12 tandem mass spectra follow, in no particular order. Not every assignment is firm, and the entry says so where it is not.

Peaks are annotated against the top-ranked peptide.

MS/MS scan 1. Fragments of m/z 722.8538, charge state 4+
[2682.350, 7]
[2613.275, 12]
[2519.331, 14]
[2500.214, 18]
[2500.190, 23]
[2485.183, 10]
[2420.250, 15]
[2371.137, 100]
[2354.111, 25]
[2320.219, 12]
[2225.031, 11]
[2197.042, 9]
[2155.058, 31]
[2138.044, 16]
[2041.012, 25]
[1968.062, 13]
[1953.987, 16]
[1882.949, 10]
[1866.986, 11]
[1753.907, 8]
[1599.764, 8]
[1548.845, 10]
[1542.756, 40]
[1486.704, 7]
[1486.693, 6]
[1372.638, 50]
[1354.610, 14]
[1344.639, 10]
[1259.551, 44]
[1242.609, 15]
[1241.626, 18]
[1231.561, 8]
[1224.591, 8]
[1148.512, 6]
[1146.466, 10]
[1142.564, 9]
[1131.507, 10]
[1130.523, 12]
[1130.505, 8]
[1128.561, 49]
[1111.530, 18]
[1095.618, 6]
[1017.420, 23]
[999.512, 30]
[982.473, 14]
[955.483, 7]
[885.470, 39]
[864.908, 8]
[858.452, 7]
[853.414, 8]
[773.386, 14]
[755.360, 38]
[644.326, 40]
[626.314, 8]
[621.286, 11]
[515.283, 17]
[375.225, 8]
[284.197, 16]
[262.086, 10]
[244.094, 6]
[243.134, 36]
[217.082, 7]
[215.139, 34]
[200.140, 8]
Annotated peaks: -
Best candidate: unknown

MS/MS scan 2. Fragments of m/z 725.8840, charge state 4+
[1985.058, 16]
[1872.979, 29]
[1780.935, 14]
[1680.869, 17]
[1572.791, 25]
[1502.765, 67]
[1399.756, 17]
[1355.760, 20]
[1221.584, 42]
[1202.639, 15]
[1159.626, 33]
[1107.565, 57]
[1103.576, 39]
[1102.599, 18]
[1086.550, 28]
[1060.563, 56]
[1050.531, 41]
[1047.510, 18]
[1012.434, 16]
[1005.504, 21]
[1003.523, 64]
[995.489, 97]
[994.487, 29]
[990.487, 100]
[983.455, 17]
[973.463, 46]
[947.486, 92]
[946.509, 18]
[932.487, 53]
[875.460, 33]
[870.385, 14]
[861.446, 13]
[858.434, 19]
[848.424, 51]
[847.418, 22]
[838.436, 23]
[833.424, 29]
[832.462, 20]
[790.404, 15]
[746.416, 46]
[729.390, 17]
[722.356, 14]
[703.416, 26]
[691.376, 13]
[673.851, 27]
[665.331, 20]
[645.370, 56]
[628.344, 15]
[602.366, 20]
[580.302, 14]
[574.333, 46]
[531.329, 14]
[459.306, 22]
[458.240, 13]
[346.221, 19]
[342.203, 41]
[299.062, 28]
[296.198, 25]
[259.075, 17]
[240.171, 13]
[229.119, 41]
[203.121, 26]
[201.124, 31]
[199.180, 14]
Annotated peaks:
346.221: y2
459.306: y3
574.333: y4
645.370: y5
746.416: y6
875.460: y7
990.487: y8
1103.576: y9
1202.639: y10
665.331: b7
833.424: b9
946.509: b10
1003.523: b11
1102.599: b12
1159.626: b13
580.302: b13++
1502.765: b17
628.344: y5-NH3
729.390: y6-NH3
858.434: y7-NH3
973.463: y8-NH3
1086.550: y9-NH3
691.376: y12-NH3++
1680.869: b19-H2O
1780.935: b20-NH3
201.124: internal ID-CO
229.119: internal ID
296.198: internal PVV
Best candidate: AAYSSGKPAIGVGAGNTPVVIDETADIK(carb)R
Match confidence: high

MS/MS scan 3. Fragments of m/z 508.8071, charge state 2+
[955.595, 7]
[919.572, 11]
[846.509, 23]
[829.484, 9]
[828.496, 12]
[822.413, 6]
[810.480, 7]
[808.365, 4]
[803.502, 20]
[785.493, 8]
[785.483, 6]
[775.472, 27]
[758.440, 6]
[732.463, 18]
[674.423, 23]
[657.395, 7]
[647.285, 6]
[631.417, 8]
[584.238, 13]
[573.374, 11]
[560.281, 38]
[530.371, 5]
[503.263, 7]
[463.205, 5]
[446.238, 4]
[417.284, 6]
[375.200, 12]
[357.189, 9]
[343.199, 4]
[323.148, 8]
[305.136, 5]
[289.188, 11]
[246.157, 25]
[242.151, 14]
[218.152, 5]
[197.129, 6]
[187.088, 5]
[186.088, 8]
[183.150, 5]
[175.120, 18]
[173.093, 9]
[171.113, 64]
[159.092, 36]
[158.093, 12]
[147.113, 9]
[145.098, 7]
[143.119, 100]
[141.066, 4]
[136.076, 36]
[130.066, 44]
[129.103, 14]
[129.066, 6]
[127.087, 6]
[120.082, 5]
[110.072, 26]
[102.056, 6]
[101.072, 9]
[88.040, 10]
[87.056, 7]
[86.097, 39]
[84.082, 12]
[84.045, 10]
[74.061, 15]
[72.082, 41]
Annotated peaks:
147.113: y1
218.152: y2
289.188: y3
573.374: y5
674.423: y6
775.472: y7
846.509: y8
171.113: b2
242.151: b3
343.199: b4
129.103: y1-H2O
657.395: y6-NH3
758.440: y7-NH3
828.496: y8-H2O
829.484: y8-NH3
143.119: a2
74.061: T immonium
84.082: K-NH3 immonium
86.097: L/I immonium
Best candidate: GLATTIK(carb)AAK
Match confidence: high

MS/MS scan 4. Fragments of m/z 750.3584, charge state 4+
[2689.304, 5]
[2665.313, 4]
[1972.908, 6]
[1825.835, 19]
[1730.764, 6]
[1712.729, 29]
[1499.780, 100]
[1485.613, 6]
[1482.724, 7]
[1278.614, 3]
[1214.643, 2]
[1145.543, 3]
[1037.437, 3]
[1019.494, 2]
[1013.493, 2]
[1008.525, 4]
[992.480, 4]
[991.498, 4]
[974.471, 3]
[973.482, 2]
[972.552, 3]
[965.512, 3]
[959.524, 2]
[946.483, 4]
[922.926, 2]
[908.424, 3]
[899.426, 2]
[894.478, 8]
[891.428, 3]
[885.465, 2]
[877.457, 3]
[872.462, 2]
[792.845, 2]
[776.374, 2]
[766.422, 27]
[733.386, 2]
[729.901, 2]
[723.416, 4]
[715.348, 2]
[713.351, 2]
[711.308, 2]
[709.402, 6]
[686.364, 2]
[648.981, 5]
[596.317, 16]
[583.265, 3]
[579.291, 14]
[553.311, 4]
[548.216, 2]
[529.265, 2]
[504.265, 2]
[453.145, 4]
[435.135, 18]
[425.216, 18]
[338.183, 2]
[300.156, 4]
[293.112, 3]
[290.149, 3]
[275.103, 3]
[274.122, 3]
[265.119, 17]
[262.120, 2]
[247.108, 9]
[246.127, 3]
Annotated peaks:
338.183: y2
425.216: y3
596.317: y4
709.402: y5
766.422: y6
894.478: y7
1008.525: y8
293.112: b2
453.145: b3
1730.764: b14
579.291: y4-NH3
290.149: y4-NH3++
877.457: y7-NH3
991.498: y8-NH3
885.465: y15-NH3++
2689.304: y22-NH3
275.103: b2-H2O
435.135: b3-H2O
548.216: b4-H2O
1485.613: b12-H2O
792.845: b13-H2O++
1712.729: b14-H2O
1825.835: b15-H2O
1972.908: b16-H2O
1278.614: b21-H2O++
265.119: a2
246.127: internal C(cam)I-CO
262.120: internal FN
274.122: internal C(cam)I
Best candidate: EYC(cam)IKPM(ox)NC(cam)PGHVQIFNQGLK(carb)SYR
Match confidence: low

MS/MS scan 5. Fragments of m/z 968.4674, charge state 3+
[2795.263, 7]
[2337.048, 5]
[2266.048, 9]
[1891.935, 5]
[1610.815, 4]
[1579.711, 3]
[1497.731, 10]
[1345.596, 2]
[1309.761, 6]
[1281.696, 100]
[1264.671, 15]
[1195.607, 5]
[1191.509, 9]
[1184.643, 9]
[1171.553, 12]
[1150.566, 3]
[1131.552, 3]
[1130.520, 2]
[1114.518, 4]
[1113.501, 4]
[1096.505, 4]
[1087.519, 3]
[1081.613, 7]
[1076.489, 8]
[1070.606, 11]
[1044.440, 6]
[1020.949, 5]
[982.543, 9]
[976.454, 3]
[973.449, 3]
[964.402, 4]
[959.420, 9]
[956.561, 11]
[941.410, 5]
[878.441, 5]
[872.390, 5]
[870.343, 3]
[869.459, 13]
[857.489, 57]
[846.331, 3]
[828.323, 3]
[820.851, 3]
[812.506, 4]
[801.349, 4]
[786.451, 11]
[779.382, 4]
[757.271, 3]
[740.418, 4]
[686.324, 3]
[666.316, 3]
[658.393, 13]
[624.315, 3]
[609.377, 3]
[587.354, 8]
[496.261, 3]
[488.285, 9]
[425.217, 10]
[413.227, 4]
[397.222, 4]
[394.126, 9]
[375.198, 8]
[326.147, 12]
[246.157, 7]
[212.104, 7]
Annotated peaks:
246.157: y2
375.198: y3
488.285: y4
587.354: y5
658.393: y6
786.451: y7
857.489: y8
956.561: y9
1070.606: y10
1184.643: y11
1281.696: y12
1610.815: y15
846.331: b7
959.420: b8
1130.520: b9
1264.671: y12-NH3
878.441: y16-H2O++
828.323: b7-H2O
941.410: b8-H2O
1113.501: b9-NH3
1114.518: b19-H2O++
212.104: internal PN
326.147: internal PNN
394.126: internal YDD
425.217: internal VPNN
624.315: internal PNNVAQ
Best candidate: ASYTM(ox)EFLK(carb)YDDVPNNVAQAVIEAR
Match confidence: high

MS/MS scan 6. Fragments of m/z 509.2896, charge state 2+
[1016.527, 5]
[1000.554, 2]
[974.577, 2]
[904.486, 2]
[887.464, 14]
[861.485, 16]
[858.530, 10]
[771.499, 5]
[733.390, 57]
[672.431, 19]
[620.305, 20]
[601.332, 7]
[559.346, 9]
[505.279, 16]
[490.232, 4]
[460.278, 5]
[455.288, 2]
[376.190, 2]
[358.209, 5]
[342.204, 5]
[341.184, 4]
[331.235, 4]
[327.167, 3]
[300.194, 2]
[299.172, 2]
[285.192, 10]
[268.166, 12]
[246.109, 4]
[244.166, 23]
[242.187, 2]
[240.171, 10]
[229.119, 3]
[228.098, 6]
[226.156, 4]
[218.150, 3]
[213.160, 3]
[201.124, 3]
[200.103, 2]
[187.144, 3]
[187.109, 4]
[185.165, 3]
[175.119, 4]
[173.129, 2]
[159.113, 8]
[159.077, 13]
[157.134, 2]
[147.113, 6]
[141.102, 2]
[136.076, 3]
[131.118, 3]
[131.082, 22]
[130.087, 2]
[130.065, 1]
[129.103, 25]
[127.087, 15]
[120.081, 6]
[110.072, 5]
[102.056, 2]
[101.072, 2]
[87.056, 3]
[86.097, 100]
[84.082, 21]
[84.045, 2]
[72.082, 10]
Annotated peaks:
147.113: y1
244.166: y2
358.209: y3
505.279: y4
620.305: y5
733.390: y6
904.486: y7
285.192: b2
129.103: y1-H2O
130.087: y1-NH3
226.156: y2-H2O
341.184: y3-NH3
887.464: y7-NH3
268.166: b2-NH3
201.124: internal LD-CO
229.119: internal LD
376.190: internal LDF
490.232: internal LDFN
84.082: K-NH3 immonium
86.097: L/I immonium
87.056: N immonium
120.081: F immonium
Best candidate: IK(carb)LDFNPK
Match confidence: high

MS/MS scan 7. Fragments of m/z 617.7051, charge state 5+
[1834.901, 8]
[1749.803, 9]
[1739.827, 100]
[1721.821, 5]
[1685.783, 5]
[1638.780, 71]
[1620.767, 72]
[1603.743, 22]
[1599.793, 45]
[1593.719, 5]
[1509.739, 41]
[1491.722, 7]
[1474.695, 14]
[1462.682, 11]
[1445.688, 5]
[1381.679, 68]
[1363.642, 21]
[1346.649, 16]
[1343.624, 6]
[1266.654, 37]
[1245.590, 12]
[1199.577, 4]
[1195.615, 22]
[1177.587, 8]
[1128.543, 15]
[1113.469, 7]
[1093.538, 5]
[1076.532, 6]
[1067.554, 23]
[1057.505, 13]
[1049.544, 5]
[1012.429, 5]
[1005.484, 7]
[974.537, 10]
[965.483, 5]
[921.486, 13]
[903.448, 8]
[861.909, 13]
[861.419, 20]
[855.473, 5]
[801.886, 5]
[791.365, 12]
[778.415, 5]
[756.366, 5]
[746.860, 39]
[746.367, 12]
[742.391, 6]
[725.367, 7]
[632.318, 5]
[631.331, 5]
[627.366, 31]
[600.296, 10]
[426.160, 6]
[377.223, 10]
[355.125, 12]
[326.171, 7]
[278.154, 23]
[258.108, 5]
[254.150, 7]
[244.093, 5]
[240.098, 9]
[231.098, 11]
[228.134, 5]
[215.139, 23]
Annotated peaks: -
Best candidate: none found

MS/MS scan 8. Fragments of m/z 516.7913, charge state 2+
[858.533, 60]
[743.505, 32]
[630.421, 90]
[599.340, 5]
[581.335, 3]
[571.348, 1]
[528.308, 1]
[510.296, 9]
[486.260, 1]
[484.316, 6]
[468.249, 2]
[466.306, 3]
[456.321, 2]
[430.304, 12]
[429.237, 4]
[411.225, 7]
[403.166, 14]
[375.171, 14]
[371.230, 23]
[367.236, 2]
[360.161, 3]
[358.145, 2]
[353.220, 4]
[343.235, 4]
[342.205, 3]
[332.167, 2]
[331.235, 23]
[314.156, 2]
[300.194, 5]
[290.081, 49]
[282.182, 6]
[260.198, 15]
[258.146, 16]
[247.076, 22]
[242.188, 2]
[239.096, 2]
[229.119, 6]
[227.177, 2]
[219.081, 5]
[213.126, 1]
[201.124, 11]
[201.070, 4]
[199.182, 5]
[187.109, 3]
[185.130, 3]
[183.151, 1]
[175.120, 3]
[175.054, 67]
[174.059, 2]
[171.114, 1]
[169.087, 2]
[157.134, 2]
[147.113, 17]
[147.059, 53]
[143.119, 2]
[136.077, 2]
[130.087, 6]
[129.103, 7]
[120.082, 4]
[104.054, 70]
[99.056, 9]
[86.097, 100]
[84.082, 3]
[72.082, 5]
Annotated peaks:
147.113: y1
260.198: y2
331.235: y3
430.304: y4
630.421: y6
743.505: y7
858.533: y8
175.054: b1
290.081: b2
403.166: b3
129.103: y1-H2O
130.087: y1-NH3
242.188: y2-H2O
147.059: a1
375.171: a3
143.119: internal VA-CO
157.134: internal AL-CO
171.114: internal VA
185.130: internal AL
187.109: internal SV
199.182: internal II-CO
201.124: internal IS
227.177: internal II
229.119: internal DI
258.146: internal SVA
282.182: internal ISV-H2O
300.194: internal ISV
342.205: internal DII
371.230: internal ISVA
429.237: internal DIIS
72.082: V immonium
84.082: K-NH3 immonium
86.097: L/I immonium
104.054: M immonium
Best candidate: (carb)-MDIISVALK
Match confidence: high

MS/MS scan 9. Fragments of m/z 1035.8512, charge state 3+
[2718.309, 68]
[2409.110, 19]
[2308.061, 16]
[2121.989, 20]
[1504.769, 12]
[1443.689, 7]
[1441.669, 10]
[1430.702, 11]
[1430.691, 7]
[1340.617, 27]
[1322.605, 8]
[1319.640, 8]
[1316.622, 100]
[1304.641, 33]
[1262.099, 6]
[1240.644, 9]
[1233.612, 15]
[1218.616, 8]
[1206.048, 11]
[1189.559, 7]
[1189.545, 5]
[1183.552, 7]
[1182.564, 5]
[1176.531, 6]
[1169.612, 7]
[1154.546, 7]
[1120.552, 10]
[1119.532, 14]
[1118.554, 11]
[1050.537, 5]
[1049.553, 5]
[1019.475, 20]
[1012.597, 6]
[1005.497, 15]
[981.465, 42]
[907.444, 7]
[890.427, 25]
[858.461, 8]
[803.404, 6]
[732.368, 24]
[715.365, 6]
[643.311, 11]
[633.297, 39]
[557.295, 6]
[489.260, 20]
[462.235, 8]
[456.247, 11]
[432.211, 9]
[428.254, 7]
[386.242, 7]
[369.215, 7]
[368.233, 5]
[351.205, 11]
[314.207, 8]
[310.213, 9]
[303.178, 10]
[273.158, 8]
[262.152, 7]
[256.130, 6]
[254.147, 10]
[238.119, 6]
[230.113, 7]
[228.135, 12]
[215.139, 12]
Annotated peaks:
303.178: y2
489.260: y3
858.461: y6
1005.497: y7
1233.612: y9
1304.641: y10
1504.769: y12
215.139: b2
314.207: b3
428.254: b4
1189.559: b11
1430.691: b14
1169.612: y9-CH4SO
1240.644: y10-CH4SO
Best candidate: TLVNVDC(cam)GTQTLAGVATVADIM(ox)QQLWQR as its M+1 isotope
Match confidence: high

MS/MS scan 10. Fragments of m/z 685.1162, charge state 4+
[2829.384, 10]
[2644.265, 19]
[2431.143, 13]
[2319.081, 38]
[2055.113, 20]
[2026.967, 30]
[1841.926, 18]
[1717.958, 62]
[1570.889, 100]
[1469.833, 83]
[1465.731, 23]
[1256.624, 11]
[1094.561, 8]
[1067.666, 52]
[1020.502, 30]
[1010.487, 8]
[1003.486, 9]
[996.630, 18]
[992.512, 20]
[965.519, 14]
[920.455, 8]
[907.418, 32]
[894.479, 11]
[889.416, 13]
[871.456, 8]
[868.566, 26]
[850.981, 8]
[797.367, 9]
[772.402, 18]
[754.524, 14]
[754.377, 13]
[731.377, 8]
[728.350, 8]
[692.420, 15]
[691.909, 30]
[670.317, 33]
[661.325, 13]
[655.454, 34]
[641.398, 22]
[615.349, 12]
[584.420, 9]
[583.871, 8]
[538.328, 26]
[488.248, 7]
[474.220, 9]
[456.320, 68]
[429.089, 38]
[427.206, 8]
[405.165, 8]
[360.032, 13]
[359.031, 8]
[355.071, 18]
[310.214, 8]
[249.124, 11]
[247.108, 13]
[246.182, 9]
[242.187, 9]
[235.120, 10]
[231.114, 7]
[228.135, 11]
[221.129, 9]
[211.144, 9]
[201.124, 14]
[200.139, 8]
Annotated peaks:
246.182: y2
456.320: y4
584.420: y5
655.454: y6
754.524: y7
868.566: y8
996.630: y9
1067.666: y10
583.871: y11++
691.909: y13++
1469.833: y14
1570.889: y15
1717.958: y16
242.187: b2
907.418: b8
1020.502: b9
850.981: y16-NH3++
889.416: b8-H2O
1003.486: b9-NH3
992.512: a9
200.139: internal AK
201.124: internal SL
211.144: internal PL
221.129: internal FT-CO
231.114: internal FT-H2O
249.124: internal FT
310.214: internal PLV
405.165: internal TSTD
Best candidate: LKN(deam)GYQDSLFTSTDVAQNVAKPLVK
Match confidence: high

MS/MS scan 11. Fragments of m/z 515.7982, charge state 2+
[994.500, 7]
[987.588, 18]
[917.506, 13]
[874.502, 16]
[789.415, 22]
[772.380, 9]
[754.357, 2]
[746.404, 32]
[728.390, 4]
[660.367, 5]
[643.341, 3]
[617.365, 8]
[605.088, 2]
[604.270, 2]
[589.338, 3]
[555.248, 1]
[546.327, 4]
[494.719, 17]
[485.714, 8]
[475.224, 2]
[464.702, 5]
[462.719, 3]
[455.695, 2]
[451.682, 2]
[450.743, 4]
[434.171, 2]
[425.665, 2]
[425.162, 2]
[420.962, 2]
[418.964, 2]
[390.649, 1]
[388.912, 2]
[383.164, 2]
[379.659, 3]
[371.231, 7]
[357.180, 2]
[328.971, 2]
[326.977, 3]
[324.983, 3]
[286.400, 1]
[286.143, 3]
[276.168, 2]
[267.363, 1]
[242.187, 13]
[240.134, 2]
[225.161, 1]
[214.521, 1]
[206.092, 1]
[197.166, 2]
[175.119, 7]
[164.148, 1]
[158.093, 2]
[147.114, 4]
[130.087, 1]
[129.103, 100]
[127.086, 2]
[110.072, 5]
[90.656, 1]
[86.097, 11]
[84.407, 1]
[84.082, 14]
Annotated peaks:
147.114: y1
589.338: y5
660.367: y6
789.415: y7
917.506: y8
242.187: b2
371.231: b3
129.103: y1-H2O
130.087: y1-NH3
643.341: y6-NH3
450.743: y8-NH3++
225.161: b2-NH3
84.082: K-NH3 immonium
86.097: L/I immonium
Best candidate: LKEAAEK(carb)AK
Match confidence: moderate

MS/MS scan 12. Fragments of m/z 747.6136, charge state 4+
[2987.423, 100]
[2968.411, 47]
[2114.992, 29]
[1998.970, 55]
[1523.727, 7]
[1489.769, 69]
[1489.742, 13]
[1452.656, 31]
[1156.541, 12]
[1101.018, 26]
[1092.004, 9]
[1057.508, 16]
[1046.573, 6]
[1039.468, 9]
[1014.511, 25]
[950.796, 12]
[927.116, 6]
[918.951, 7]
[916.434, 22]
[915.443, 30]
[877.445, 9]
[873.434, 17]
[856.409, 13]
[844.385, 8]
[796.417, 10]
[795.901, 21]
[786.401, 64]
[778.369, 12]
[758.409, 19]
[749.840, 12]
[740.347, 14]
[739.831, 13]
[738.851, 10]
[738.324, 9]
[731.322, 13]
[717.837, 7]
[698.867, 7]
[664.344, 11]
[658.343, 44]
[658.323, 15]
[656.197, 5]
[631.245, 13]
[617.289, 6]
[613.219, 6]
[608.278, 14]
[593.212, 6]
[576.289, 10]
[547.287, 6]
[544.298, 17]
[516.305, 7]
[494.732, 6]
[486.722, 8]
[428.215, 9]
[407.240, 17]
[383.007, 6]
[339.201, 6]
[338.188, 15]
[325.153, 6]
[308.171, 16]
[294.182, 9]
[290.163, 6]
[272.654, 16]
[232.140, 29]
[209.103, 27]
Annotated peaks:
294.182: y2
664.344: y6
915.443: y8
1014.511: y9
576.289: y10++
1489.769: y13
795.901: y14++
877.445: y15++
1998.970: y18
1057.508: y19++
1101.018: y20++
209.103: b2
308.171: b3
407.240: b4
544.298: b5
272.654: b5++
658.343: b6
786.401: b7
873.434: b8
494.732: b9++
617.289: b12++
658.323: b18+++
918.951: y16-H2O++
1092.004: y20-H2O++
1156.541: y21-NH3++
290.163: b3-H2O
856.409: b8-NH3
428.215: b8-H2O++
608.278: b12-H2O++
516.305: a5
758.409: a7
339.201: internal PLQ
Best candidate: HAVVHNQSN(deam)GSTYTPLQHVHNGQGQFK as its M+1 isotope
Match confidence: high

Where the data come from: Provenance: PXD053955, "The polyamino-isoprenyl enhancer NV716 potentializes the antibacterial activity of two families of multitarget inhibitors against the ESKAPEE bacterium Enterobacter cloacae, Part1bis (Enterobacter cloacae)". organism=Enterobacter cloacae. Digestion enzyme: trypsin. Analysis was carried out on Q Exactive Plus. These are deconvoluted peaks, so an ion of higher charge, the precursor included, can appear at its 1+ m/z.